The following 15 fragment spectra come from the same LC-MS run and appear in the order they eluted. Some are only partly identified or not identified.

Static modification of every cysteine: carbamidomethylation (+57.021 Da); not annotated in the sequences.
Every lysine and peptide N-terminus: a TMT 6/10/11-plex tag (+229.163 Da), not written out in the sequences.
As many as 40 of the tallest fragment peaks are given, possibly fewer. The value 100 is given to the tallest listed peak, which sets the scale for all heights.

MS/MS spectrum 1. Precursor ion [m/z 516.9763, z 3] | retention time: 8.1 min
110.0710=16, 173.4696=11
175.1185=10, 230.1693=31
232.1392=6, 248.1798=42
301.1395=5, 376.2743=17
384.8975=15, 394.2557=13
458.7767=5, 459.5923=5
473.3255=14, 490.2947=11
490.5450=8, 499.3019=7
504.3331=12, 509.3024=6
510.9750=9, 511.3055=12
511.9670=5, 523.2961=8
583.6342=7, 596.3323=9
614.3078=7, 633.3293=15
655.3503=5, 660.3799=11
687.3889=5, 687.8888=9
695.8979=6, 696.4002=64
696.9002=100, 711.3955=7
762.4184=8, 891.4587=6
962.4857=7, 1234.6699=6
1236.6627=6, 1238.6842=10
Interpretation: KAEEEQK
Certainty: 99%
PTMs: only the fixed ones | Elemental formula: C59[13C]12H120N13[15N]3O21 | Theoretical neutral mass: 1547.9128 Da | Error: -3.7 ppm | Bonds covered: 5 of 6 | Taxon: Chaetomium thermophilum
Fragment assignments: 230.17 (cleaved tag), 376.27 (y1), 394.26 (b3^2+), 458.78 (b4^2+), 504.33 (y2), 510.98 (precursor-H2O^3+), 511.31 (precursor-NH3^3+), 523.30 (b5^2+), 762.42 (y4), 891.46 (y5)

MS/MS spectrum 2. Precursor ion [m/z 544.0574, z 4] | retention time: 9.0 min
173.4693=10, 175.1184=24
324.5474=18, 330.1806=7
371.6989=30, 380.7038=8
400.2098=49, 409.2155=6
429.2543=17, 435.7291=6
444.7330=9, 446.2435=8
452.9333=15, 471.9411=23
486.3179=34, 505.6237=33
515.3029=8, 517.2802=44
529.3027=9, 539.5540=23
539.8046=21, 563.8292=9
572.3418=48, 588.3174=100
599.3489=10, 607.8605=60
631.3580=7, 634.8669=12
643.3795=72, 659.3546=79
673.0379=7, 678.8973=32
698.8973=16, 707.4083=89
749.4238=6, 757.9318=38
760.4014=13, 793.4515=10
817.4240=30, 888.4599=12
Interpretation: ESAAATGAAAGDVKPSRR
Certainty: 99%
PTMs: only the fixed ones | Elemental formula: C85[13C]8H159N27[15N]2O30 | Theoretical neutral mass: 2172.2017 Da | Error: -0.5 ppm | Bonds covered: 12 of 17 | Taxon: Chaetomium thermophilum
Fragment assignments: 175.12 (y1), 324.55 (y6^3+), 429.25 (y10^3+), 446.24 (b2), 452.93 (y11^3+), 471.94 (y12^3+), 486.32 (y6^2+), 505.62 (y13^3+), 515.30 (y4), 517.28 (b3), 529.30 (y14^3+), 539.55 (precursor-H2O^4+), 539.80 (precursor-NH3^4+), 563.83 (y8-NH3^2+), 572.34 (y8^2+), 588.32 (b4), 599.35 (y9-NH3^2+), 607.86 (y9^2+), 631.36 (a5), 634.87 (y10-NH3^2+), 643.38 (y10^2+), 659.35 (b5), 678.90 (y11^2+), 698.90 (y12-NH3^2+), 707.41 (y12^2+), 749.42 (y13-NH3^2+), 757.93 (y13^2+), 760.40 (b6), 793.45 (y14^2+), 817.42 (b7), 888.46 (b8)

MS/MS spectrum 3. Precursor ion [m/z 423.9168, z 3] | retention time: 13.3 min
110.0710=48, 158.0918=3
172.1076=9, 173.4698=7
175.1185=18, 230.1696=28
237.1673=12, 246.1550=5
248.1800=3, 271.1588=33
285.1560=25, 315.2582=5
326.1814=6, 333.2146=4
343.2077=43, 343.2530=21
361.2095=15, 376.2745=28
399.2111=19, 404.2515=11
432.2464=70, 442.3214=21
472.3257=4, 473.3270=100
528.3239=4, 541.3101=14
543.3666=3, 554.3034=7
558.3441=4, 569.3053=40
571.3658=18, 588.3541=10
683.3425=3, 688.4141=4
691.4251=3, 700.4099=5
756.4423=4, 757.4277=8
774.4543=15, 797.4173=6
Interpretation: MAHLDPK
Certainty: 99%
PTMs: only the fixed ones | Elemental formula: C51[13C]8H98N12[15N]2O14S | Theoretical neutral mass: 1268.7317 Da | Error: -2.4 ppm | Bonds covered: 6 of 6 | Taxon: Chaetomium thermophilum
Fragment assignments: 110.07 (immonium H), 230.17 (cleaved tag), 237.17 (y2^2+), 285.16 (b3^2+), 333.21 (a1), 361.21 (b1), 376.27 (y1), 399.21 (b5^2+), 404.25 (a2), 432.25 (b2), 473.33 (y2), 541.31 (a3), 569.31 (b3), 588.35 (y3), 797.42 (b5)

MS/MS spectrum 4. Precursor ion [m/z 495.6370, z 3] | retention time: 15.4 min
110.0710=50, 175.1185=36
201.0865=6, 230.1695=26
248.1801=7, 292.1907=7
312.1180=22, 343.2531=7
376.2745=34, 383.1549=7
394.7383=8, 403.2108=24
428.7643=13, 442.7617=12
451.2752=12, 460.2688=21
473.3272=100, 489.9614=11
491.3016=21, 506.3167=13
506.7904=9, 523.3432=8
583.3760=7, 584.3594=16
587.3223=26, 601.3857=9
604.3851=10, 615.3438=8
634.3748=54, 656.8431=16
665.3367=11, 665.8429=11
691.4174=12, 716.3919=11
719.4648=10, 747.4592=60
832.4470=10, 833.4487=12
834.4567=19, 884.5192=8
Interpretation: IYQLHQPK
Certainty: 99%
PTMs: only the fixed ones | Elemental formula: C64[13C]8H115N15[15N]2O16 | Theoretical neutral mass: 1483.8917 Da | Error: -1.7 ppm | Bonds covered: 7 of 7 | Taxon: Chaetomium thermophilum
Fragment assignments: 110.07 (immonium H), 230.17 (cleaved tag), 343.25 (b1), 376.27 (y1), 442.76 (b5^2+), 473.33 (y2), 489.96 (precursor-NH3^3+), 506.32 (b2), 506.79 (b6^2+), 583.38 (y3-H2O), 584.36 (y3-NH3), 601.39 (y3), 634.37 (b3), 719.46 (a4), 747.46 (b4), 884.52 (b5)

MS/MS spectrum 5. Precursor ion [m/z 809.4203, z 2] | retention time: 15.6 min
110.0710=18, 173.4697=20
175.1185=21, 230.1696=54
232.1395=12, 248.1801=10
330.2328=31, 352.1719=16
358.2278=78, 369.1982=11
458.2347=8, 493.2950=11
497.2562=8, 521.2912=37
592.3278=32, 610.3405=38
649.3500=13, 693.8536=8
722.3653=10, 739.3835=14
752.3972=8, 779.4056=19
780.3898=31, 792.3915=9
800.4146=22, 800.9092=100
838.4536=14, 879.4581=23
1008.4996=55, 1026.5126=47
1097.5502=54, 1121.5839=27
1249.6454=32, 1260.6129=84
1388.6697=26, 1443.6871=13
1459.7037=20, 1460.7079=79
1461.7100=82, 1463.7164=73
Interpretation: QYAGMVELQHGR
Certainty: 99%
PTMs: only the fixed ones | Elemental formula: C67[13C]4H113N20[15N]O20S | Theoretical neutral mass: 1616.8296 Da | Error: -2.2 ppm | Bonds covered: 11 of 11 | Taxon: Chaetomium thermophilum
Fragment assignments: 110.07 (immonium H), 175.12 (y1), 230.17 (cleaved tag), 232.14 (y2), 330.23 (a1), 352.17 (y3-NH3), 358.23 (b1), 369.20 (y3), 493.30 (a2), 497.26 (y4), 521.29 (b2), 592.33 (b3), 610.34 (y5), 649.35 (b4), 693.85 (b10^2+), 722.37 (b11^2+), 739.38 (y6), 752.40 (a5), 780.39 (b5), 800.41 (precursor-H2O^2+), 800.91 (precursor-NH3^2+), 838.45 (y7), 879.46 (b6), 1008.50 (b7), 1026.51 (y9), 1097.55 (y10), 1121.58 (b8), 1249.65 (b9), 1260.61 (y11)

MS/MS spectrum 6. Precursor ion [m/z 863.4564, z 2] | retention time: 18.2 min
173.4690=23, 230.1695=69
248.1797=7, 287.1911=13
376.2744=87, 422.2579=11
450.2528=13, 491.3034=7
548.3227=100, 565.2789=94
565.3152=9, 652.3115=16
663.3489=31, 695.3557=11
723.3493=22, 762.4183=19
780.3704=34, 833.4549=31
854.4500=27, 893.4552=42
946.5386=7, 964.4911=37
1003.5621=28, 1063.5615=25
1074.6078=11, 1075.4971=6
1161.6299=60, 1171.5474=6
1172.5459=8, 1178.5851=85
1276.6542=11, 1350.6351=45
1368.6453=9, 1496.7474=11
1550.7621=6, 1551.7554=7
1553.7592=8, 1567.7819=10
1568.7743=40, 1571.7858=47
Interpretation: GYDSAGLAVDGDK
Certainty: 99%
PTMs: only the fixed ones | Elemental formula: C69[13C]8H122N16[15N]2O26 | Theoretical neutral mass: 1724.8987 Da | Error: -0.2 ppm | Bonds covered: 12 of 12 | Taxon: Chaetomium thermophilum
Fragment assignments: 230.17 (cleaved tag), 287.19 (b1), 376.27 (y1), 422.26 (a2), 450.25 (b2), 491.30 (y2), 548.32 (y3), 565.28 (b3), 652.31 (b4), 663.35 (y4), 695.36 (a5), 723.35 (b5), 762.42 (y5), 780.37 (b6), 833.45 (y6), 854.45 (precursor-H2O^2+), 893.46 (b7), 946.54 (y7), 964.49 (b8), 1003.56 (y8), 1063.56 (b9), 1161.63 (y10), 1178.59 (b10), 1276.65 (y11), 1350.64 (b12)

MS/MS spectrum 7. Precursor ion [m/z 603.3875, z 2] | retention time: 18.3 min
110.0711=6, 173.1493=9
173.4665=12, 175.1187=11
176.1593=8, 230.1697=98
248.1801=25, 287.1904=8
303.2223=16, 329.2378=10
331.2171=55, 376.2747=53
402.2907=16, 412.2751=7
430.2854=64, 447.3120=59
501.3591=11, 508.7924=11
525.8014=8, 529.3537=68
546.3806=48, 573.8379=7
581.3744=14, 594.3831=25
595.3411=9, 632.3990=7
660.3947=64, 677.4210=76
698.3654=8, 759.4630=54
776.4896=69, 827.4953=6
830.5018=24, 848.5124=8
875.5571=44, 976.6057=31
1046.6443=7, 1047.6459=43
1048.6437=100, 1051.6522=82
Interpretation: TVVMVAK
Certainty: 99%
PTMs: only the fixed ones | Elemental formula: C49[13C]8H102N10[15N]2O13S | Theoretical neutral mass: 1204.7619 Da | Error: -1.2 ppm | Bonds covered: 6 of 6 | Taxon: Chaetomium thermophilum
Fragment assignments: 230.17 (cleaved tag), 303.22 (a1), 331.22 (b1), 376.27 (y1), 402.29 (a2), 412.28 (b2-H2O), 430.29 (b2), 447.31 (y2), 501.36 (a3), 529.35 (b3), 546.38 (y3), 594.38 (precursor-H2O^2+), 632.40 (a4), 660.39 (b4), 677.42 (y4), 759.46 (b5), 776.49 (y5), 830.50 (b6), 875.56 (y6)

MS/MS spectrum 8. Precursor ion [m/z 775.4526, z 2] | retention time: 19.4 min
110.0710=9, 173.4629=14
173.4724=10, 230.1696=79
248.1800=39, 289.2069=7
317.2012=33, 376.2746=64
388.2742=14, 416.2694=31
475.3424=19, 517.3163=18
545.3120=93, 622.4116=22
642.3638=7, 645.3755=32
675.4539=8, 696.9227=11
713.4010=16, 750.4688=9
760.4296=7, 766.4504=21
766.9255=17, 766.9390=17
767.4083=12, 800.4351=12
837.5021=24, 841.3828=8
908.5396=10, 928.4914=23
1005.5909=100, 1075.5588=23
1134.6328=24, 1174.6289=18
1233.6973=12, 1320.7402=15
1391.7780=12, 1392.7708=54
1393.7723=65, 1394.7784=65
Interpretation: SVEPASQFVK
Certainty: 99%
PTMs: only the fixed ones | Elemental formula: C65[13C]8H118N14[15N]2O20 | Theoretical neutral mass: 1548.8917 Da | Error: -0.7 ppm | Bonds covered: 9 of 9 | Taxon: Chaetomium thermophilum
Fragment assignments: 230.17 (cleaved tag), 289.21 (a1), 317.20 (b1), 376.27 (y1), 388.27 (a2), 416.27 (b2), 475.34 (y2), 517.32 (a3), 545.31 (b3), 622.41 (y3), 642.36 (b4), 713.40 (b5), 750.47 (y4), 766.45 (precursor-H2O^2+), 766.94 (precursor-NH3^2+), 800.44 (b6), 837.50 (y5), 908.54 (y6), 928.49 (b7), 1005.59 (y7), 1075.56 (b8), 1134.63 (y8), 1174.63 (b9), 1233.70 (y9)

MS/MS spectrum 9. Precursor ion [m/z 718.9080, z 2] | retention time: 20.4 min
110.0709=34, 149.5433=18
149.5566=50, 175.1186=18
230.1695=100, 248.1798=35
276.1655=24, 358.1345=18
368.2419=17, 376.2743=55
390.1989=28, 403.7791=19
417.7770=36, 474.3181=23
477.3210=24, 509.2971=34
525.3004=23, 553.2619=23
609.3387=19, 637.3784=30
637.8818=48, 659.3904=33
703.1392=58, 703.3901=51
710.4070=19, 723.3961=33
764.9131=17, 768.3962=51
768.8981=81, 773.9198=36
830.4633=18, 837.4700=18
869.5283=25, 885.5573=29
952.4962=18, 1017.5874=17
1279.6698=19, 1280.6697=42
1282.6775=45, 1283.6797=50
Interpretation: MEEEVLTK
Certainty: 55%
Fragment assignments: 230.17 (cleaved tag), 376.27 (y1), 477.32 (y2), 710.41 (precursor-NH3^2+)

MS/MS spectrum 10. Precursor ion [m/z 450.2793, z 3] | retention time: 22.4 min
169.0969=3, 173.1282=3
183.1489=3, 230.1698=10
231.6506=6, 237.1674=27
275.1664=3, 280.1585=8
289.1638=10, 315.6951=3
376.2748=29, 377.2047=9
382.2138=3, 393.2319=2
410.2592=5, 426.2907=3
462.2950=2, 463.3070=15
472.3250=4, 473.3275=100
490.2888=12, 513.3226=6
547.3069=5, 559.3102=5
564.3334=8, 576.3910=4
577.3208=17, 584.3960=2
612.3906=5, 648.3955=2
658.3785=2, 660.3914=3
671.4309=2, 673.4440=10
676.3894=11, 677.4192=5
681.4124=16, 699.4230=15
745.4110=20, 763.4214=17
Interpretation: M[Oxidation]ISVSLPK
Certainty: 99%
PTMs: oxidation on M1 | Elemental formula: C55[13C]8H111N11[15N]2O16S | Theoretical neutral mass: 1347.8202 Da | Error: -3.0 ppm | Bonds covered: 7 of 7 | Taxon: Chaetomium thermophilum
Fragment assignments: 230.17 (cleaved tag), 237.17 (y2^2+), 376.27 (y1), 377.20 (b1), 426.29 (b2-CH4SO), 462.30 (a2), 473.33 (y2), 490.29 (b2), 513.32 (b3-CH4SO), 559.31 (b3-H2O), 577.32 (b3), 612.39 (b4-CH4SO), 648.40 (a4), 658.38 (b4-H2O), 673.44 (y4), 676.39 (b4), 699.42 (b5-CH4SO), 745.41 (b5-H2O), 763.42 (b5)

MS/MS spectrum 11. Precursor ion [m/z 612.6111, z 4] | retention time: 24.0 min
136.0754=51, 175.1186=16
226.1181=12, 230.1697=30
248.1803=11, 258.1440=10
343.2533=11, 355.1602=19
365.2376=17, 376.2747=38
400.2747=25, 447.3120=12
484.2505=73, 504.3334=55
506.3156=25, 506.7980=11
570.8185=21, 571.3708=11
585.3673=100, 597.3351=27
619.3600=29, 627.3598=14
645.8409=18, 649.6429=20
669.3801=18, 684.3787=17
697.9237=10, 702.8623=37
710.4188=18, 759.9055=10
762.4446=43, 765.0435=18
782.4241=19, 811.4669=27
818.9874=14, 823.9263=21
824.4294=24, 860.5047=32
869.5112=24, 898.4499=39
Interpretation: GLPVSEKPQEITILPPDR
Certainty: 99%
PTMs: only the fixed ones | Elemental formula: C105[13C]8H189N25[15N]2O32 | Theoretical neutral mass: 2446.4201 Da | Error: -2.0 ppm | Bonds covered: 9 of 17 | Taxon: Chaetomium thermophilum
Fragment assignments: 175.12 (y1), 230.17 (cleaved tag), 355.16 (PQE internal), 400.27 (b2), 484.25 (y4), 585.37 (b7^2+), 597.34 (y5), 697.92 (b9^2+), 710.42 (y6), 762.44 (b10^2+), 811.47 (y7), 818.99 (b11^2+), 860.50 (b12-H2O^2+), 869.51 (b12^2+)

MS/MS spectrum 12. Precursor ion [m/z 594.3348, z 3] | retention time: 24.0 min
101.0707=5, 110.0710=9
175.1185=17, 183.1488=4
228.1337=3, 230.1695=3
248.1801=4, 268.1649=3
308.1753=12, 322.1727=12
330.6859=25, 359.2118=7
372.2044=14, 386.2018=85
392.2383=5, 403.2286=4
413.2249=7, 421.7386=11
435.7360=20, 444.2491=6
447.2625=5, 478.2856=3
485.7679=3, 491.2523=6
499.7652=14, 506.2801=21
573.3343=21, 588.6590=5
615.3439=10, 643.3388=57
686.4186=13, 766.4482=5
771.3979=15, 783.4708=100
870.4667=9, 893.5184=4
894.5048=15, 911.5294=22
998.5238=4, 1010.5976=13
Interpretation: EFHQVQPLGLLDR
Certainty: 99%
PTMs: only the fixed ones | Elemental formula: C78[13C]4H130N21[15N]O22 | Theoretical neutral mass: 1779.9835 Da | Error: -0.5 ppm | Bonds covered: 10 of 12 | Taxon: Chaetomium thermophilum
Fragment assignments: 101.07 (immonium Q), 110.07 (immonium H), 175.12 (y1), 228.13 (QV internal), 230.17 (cleaved tag), 268.16 (PLG internal), 322.17 (b3^2+), 359.21 (b1), 386.20 (b4^2+), 392.24 (y7^2+), 403.23 (y3), 435.74 (b5^2+), 447.26 (y8-H2O^2+), 478.29 (a2), 491.25 (b6-NH3^2+), 499.77 (b6^2+), 506.28 (b2), 573.33 (y5), 588.66 (precursor-NH3^3+), 615.34 (a3), 643.34 (b3), 686.42 (y6), 766.45 (y7-NH3), 771.40 (b4), 783.47 (y7), 870.47 (b5), 893.52 (y8-H2O), 894.50 (y8-NH3), 911.53 (y8), 998.52 (b6), 1010.60 (y9)

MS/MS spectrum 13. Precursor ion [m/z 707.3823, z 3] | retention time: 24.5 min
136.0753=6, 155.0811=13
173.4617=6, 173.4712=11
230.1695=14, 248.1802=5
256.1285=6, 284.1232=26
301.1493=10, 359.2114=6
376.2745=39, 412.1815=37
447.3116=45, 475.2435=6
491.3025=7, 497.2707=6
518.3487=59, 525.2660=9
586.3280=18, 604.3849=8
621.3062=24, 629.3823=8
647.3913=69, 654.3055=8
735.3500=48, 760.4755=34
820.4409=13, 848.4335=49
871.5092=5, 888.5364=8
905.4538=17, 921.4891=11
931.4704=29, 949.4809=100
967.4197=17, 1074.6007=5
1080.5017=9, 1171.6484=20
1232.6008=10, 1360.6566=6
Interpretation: EFDNLTPGEQLEAAK
Certainty: 99%
PTMs: only the fixed ones | Elemental formula: C88[13C]8H152N20[15N]2O31 | Theoretical neutral mass: 2119.1203 Da | Error: +2.3 ppm | Bonds covered: 12 of 14 | Taxon: Chaetomium thermophilum
Fragment assignments: 155.08 (PG internal), 230.17 (cleaved tag), 256.13 (TPG internal), 284.12 (PGE internal), 359.21 (b1), 376.27 (y1), 412.18 (PGEQ internal), 447.31 (y2), 518.35 (y3), 525.27 (PGEQL internal), 586.33 (y9^2+), 621.31 (b3), 629.38 (y4-H2O), 647.39 (y4), 654.31 (PGEQLE internal), 735.35 (b4), 760.48 (y5), 820.44 (a5), 848.43 (b5), 871.51 (y6-NH3), 888.54 (y6), 921.49 (a6), 931.47 (b6-H2O), 949.48 (b6), 1074.60 (y8), 1171.65 (y9), 1232.60 (b9), 1360.66 (b10)

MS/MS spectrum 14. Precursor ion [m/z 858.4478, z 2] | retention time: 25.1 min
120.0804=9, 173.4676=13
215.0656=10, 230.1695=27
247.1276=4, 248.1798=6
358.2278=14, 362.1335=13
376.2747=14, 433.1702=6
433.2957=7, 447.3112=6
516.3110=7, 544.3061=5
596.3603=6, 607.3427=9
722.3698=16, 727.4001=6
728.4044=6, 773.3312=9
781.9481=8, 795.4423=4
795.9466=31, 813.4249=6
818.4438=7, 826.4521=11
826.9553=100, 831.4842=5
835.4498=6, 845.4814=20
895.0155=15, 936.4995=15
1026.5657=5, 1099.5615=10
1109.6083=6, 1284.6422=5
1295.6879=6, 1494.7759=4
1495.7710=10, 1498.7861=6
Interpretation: QWM[Oxidation]ANIMYGK
Certainty: 90%
PTMs: oxidation on M3 | Elemental formula: C72[13C]8H124N16[15N]2O19S2 | Theoretical neutral mass: 1714.8941 Da | Error: -7.6 ppm | Bonds covered: 6 of 9 | Taxon: Chaetomium thermophilum
Fragment assignments: 230.17 (cleaved tag), 358.23 (b1), 376.27 (y1), 433.30 (y2), 516.31 (a2), 544.31 (b2), 596.36 (y3), 727.40 (y4), 826.45 (precursor-CH4SO^2+)

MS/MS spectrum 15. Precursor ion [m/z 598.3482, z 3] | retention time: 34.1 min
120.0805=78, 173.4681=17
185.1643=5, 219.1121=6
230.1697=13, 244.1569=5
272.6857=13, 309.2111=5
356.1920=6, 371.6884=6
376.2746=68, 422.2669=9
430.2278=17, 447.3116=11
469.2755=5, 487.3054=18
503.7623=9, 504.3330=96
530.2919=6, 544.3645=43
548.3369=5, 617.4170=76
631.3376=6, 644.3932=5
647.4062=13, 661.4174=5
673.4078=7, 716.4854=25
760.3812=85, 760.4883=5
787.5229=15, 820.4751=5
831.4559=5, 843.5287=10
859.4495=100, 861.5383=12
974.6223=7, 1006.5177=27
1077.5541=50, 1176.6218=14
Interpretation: NWTEVFAVIQK
Certainty: 99%
PTMs: only the fixed ones | Elemental formula: C79[13C]8H135N17[15N]2O21 | Theoretical neutral mass: 1792.0289 Da | Error: -3.4 ppm | Bonds covered: 9 of 10 | Taxon: Chaetomium thermophilum
Fragment assignments: 120.08 (immonium F), 219.11 (FA internal), 230.17 (cleaved tag), 244.16 (y2-NH3^2+), 309.21 (y3^2+), 376.27 (y1), 487.31 (y2-NH3), 504.33 (y2), 530.29 (b2), 617.42 (y3), 631.34 (b3), 716.49 (y4), 760.38 (b4), 787.52 (y5), 831.46 (a5), 859.45 (b5), 1006.52 (b6), 1077.55 (b7), 1176.62 (b8)

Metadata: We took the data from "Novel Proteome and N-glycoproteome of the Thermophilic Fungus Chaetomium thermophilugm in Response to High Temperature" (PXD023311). The sample was taken from Thermochaetoides thermophila. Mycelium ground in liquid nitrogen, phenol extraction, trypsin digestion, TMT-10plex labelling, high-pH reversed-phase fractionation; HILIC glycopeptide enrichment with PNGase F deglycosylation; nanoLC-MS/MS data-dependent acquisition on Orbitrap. Sample details: strain: CGMCC 3.17990; material: mycelium; medium: CCM medium; time: 3 days growth; temperature: 30, 50 and 55 °C mixed in one TMT set; fraction: 6. Protease used: trypsin. How were the spectra acquired? On Q Exactive Plus, using HCD.